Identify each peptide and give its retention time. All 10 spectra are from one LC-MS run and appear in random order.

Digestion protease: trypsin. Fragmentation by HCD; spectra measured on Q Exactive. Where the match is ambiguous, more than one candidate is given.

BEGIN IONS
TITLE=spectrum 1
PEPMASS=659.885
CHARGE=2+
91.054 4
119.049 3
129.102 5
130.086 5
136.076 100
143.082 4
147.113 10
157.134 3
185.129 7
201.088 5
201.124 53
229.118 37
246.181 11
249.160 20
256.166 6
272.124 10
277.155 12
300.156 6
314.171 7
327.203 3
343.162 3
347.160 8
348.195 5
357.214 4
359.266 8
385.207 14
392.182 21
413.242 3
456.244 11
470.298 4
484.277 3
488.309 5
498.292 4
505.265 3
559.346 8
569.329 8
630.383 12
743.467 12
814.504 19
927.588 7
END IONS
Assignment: DLYLALAAEIVK
Probability: 99%
Annotation:
129.10,y1-H2O
130.09,y1-NH3
136.08,imm Y
143.08,int. AA
147.11,y1
157.13,int. LA-CO
185.13,int. LA
201.09,int. AE
201.12,a2
229.12,b2
246.18,y2
249.16,int. LY-CO
256.17,int. ALA
272.12,int. AAE
277.16,int. LY
314.17,int. AEI
327.20,int. ALAA
359.27,y3
385.21,int. LAAE
392.18,b3
413.24,int. AEIV
470.30,y4-H2O
488.31,y4
505.27,b4
559.35,y5
630.38,y6
743.47,y7
814.50,y8
927.59,y9
tR = 26.4 min

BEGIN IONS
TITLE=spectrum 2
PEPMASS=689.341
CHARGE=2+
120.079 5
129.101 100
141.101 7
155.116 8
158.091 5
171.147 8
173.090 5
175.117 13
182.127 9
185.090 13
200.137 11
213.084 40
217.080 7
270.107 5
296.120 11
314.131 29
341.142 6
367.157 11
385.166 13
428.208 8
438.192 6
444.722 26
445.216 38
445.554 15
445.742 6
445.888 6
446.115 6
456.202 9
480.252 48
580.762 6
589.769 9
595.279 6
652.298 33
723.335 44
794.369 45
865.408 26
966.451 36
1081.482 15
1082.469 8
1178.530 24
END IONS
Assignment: KAPDTAAAGDAFSR
Probability: 99%
Annotation:
120.08,imm F
158.09,y1-NH3
173.09,int. TA
175.12,y1
182.13,b2-H2O
185.09,int. PD-CO
200.14,b2
213.08,int. PD
217.08,int. DT
296.12,int. PDT-H2O
314.13,int. PDT
385.17,int. APDT
456.20,int. PDTAA
480.25,y4
580.76,y12-H2O²⁺
589.77,y12²⁺
595.28,y5
652.30,y6
723.34,y7
794.37,y8
865.41,y9
966.45,y10
1081.48,y11
1178.53,y12
tR = 10.5 min

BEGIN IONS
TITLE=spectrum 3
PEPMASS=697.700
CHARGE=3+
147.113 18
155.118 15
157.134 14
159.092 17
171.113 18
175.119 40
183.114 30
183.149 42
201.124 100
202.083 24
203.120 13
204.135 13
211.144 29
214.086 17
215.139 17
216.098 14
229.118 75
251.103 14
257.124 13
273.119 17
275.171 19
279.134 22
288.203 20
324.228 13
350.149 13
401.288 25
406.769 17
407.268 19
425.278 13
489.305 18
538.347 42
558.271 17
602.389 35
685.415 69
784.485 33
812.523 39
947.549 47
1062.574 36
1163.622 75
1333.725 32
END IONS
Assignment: IDLSNSQGITDYVFHLLR
Probability: 99%
Annotation:
171.11,int. GI
175.12,y1
201.12,a2
202.08,int. SN
215.14,int. IT
216.10,int. SQ
229.12,b2
273.12,int. SQG
288.20,y2
401.29,y3
538.35,y4
685.42,y5
784.49,y6
947.55,y7
1062.57,y8
1163.62,y9
1333.73,y11
tR = 26.1 min

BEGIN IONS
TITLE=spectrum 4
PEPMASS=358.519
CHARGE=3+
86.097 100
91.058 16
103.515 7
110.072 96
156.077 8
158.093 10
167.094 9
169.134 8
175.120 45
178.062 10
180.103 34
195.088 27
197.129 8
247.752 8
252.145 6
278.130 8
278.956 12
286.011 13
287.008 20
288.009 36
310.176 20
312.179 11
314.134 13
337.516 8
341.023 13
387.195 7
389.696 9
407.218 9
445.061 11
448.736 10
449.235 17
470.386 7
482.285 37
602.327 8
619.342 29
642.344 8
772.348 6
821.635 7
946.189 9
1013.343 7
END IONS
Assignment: LM[Oxidation]GHHGLHR
Probability: 99%
Annotation:
86.10,imm L/I
110.07,imm H
158.09,y1-NH3
167.09,int. GH-CO
175.12,y1
195.09,int. GH
197.13,b2-CH4SO
310.18,y5²⁺
312.18,y2
407.22,y7²⁺
482.29,y4
619.34,y5
tR = 6.1 min

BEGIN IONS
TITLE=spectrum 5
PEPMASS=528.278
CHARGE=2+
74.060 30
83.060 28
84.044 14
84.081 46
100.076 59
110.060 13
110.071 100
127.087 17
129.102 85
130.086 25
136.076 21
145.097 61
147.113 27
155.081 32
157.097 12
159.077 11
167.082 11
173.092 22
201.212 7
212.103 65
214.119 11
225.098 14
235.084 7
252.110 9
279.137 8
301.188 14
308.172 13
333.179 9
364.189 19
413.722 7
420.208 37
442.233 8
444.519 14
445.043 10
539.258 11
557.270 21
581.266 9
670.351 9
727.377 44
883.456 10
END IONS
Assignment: ATGVGLHSGEK
Probability: 99%
Annotation:
74.06,imm T
84.04,imm E-H2O
84.08,imm K-NH3
110.07,imm H
129.10,y1-H2O
130.09,y1-NH3
145.10,a2
147.11,y1
155.08,b2-H2O
157.10,int. GV
159.08,int. TG
173.09,b2
212.10,b3-H2O
214.12,int. GVG
225.10,int. HS
279.14,y5²⁺
308.17,int. GLH
333.18,y3
364.19,y7²⁺
413.72,y8²⁺
420.21,y4
442.23,y9²⁺
539.26,y5-H2O
557.27,y5
670.35,y6
727.38,y7
883.46,y9
tR = 8.2 min

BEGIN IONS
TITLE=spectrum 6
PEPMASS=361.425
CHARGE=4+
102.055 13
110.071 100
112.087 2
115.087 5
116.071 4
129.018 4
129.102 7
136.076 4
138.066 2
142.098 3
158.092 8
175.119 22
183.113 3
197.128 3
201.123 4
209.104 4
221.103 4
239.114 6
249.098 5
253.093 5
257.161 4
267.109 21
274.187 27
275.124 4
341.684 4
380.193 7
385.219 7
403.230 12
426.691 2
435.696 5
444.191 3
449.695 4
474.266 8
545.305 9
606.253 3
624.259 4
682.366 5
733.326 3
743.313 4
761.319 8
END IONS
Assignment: HELEDHHAAEVR
Probability: 99%
Annotation:
102.06,imm E
110.07,imm H
112.09,imm R-NH3
158.09,y1-NH3
175.12,y1
209.10,int. HA
239.11,a2
249.10,b2-H2O
253.09,int. DH
257.16,y2-NH3
267.11,b2
274.19,y2
275.12,int. HH
341.68,y6²⁺
380.19,b3
385.22,y3-H2O
403.23,y3
449.70,b7²⁺
474.27,y4
545.31,y5
606.25,b5-H2O
624.26,b5
682.37,y6
733.33,a6
743.31,b6-H2O
761.32,b6
tR = 7.3 min

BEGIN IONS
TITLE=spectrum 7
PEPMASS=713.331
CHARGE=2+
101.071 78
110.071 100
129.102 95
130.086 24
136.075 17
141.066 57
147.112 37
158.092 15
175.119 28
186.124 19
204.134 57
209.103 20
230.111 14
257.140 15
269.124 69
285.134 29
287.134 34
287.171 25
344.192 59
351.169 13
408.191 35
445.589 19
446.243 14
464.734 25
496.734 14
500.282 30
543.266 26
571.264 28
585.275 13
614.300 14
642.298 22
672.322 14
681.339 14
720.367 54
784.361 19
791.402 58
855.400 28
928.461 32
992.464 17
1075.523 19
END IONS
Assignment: GTQFHAGYGVGM[Oxidation]GK
Probability: 99%
Annotation:
101.07,imm Q
110.07,imm H
129.10,y1-H2O
130.09,y1-NH3
136.08,imm Y
141.07,b2-H2O
147.11,y1
186.12,y2-H2O
204.13,y2
209.10,int. HA
230.11,int. TQ
257.14,int. FH-CO
269.12,b3-H2O
285.13,int. FH
287.13,b3
287.17,y3-CH4SO
344.19,y4-CH4SO
351.17,y3
408.19,y4
464.73,y10-CH4SO²⁺
496.73,y10²⁺
500.28,y6-CH4SO
543.27,a5
571.26,b5
614.30,a6
642.30,b6
720.37,y8-CH4SO
784.36,y8
791.40,y9-CH4SO
855.40,y9
928.46,y10-CH4SO
992.46,y10
1075.52,y11-CH4SO
tR = 10.6 min

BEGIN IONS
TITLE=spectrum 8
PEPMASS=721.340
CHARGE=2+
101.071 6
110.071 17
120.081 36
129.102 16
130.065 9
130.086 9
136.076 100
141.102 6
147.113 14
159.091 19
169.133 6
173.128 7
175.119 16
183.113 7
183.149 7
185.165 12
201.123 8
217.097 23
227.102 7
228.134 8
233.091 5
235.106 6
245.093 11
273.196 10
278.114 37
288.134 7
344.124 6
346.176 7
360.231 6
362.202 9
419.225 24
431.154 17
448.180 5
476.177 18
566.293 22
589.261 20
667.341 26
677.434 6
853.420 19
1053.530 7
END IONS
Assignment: [Gln->pyro-Glu]-QSYNLWTFGGGTK
Probability: 99%
Annotation:
101.07,imm Q
120.08,imm F
129.10,y1-H2O
130.09,y1-NH3
136.08,imm Y
147.11,y1
159.09,imm W
228.13,int. NL
278.11,int. YN
288.13,int. WT
344.12,b3-H2O
362.20,y4
419.23,y5
448.18,a4
476.18,b4
566.29,y6
589.26,b5
667.34,y7
853.42,y8
tR = 22.9 min

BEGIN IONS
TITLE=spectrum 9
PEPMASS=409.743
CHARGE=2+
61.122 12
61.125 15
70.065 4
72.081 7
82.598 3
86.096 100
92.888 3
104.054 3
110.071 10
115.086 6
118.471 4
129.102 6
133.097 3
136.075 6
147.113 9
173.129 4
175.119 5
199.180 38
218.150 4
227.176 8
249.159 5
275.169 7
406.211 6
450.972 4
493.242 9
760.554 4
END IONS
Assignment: LIVSMGAK
Probability: 99%
Annotation:
72.08,imm V
86.10,imm L/I
104.05,imm M
129.10,y1-H2O
147.11,y1
199.18,a2
218.15,y2
227.18,b2
275.17,y3
406.21,y4
493.24,y5
tR = 14.3 min

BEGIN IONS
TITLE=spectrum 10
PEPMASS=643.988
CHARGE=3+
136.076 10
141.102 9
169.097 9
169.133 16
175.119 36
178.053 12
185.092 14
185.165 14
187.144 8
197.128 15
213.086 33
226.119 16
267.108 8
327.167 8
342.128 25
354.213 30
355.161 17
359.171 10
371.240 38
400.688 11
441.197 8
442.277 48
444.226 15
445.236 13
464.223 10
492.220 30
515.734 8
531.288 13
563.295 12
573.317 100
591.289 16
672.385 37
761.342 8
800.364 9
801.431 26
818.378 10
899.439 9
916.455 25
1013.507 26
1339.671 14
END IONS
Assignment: VPQEHPAGTPDEVMAPVR
Probability: 99%
Annotation:
141.10,int. PA-CO
169.10,int. PA
169.13,a2
175.12,y1
185.09,int. PD-CO
197.13,b2
213.09,int. PD
226.12,int. PQ
267.11,int. EH
327.17,int. PAGT
342.13,int. PDE
354.21,y3-NH3
355.16,int. PQE
371.24,y3
441.20,int. PDEV
442.28,y4
492.22,int. PQEH
563.30,a5
573.32,y5
591.29,b5
672.39,y6
801.43,y7
899.44,b9-H2O
916.46,y8
1013.51,y9
1339.67,y13
tR = 13.2 min